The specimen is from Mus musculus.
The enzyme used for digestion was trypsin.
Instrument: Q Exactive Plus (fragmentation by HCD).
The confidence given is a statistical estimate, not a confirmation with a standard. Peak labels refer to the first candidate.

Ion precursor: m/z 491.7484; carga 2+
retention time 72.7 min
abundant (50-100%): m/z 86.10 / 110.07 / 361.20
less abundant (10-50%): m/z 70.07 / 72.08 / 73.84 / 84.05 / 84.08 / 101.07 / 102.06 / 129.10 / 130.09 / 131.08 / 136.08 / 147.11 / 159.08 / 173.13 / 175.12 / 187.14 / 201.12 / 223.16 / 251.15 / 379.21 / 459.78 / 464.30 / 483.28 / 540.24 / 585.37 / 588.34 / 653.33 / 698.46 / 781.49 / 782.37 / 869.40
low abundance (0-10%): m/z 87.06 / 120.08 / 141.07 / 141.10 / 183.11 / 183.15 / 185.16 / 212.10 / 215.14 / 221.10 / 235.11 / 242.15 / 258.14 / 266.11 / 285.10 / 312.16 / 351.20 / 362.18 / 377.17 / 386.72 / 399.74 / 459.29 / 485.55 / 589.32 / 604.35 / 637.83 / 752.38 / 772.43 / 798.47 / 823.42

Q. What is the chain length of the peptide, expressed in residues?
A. The peptide is 8 residues long.

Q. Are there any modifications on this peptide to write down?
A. The answer is no.

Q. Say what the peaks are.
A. [(84.05, "imm E-H2O"), (86.10, "imm L/I"), (102.06, "imm E"), (136.08, "imm Y"), (173.13, "a2"), (175.12, "y1"), (183.11, "b2-H2O"), (201.12, "b2"), (312.16, "b3-H2O"), (377.17, "y3"), (540.24, "y4"), (653.33, "y5"), (782.37, "y6"), (869.40, "y7")]

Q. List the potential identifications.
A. {"LSEIYSDR": "99%"}

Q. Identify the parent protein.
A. E3 ubiquitin-protein ligase TRIM33 (Trim33, Q99PP7), residues 1092 to 1099.